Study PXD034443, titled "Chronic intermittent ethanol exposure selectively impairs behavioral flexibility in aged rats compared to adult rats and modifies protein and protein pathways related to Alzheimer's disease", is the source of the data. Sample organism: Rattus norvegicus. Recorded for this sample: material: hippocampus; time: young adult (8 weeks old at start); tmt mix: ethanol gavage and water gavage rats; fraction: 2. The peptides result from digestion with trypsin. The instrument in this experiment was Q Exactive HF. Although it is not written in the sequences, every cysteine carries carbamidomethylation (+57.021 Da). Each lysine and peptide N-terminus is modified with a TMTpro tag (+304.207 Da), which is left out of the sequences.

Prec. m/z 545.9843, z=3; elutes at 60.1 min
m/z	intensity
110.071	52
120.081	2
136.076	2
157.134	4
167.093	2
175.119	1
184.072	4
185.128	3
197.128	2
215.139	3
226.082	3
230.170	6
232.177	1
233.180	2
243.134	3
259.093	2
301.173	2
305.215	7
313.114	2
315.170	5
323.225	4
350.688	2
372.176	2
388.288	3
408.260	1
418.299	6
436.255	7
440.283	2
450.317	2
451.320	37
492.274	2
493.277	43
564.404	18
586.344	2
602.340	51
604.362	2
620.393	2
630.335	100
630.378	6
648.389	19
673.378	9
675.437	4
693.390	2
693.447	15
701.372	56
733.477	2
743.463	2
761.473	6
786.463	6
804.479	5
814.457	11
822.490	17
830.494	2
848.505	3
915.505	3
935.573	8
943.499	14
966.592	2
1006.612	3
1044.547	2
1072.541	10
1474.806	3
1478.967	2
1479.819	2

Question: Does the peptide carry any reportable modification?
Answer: No reportable modification.

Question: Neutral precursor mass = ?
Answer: By the relation M = (m/z − 1.00728) × 3, M is 1634.931 Da.

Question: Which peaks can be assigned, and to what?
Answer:
mz,ion
451.320,y1
564.404,y2
693.447,y3
822.490,y4
935.573,y5
1006.612,y6
436.255,b1
493.277,b2
630.335,b3
701.372,b4
814.457,b5
943.499,b6
1072.541,b7
675.437,y3-18
804.479,y4-18
408.260,a1
602.340,a3
673.378,a4
786.463,a5
915.505,a6
1044.547,a7
157.134,int(AL-28)
185.128,int(AL)
215.139,int(LE-28)
243.134,int(LE)
259.093,int(EE)
372.176,int(LEE)
110.071,immonium H
305.215,cleaved tag

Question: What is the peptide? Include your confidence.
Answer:
1. MGHALEEIK (very strong, 99%)

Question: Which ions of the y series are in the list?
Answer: y1, y2, y3, y4, y5 and y6.

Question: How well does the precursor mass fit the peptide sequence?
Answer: The theoretical m/z is 545.9843, which gives an error of 0.0 ppm.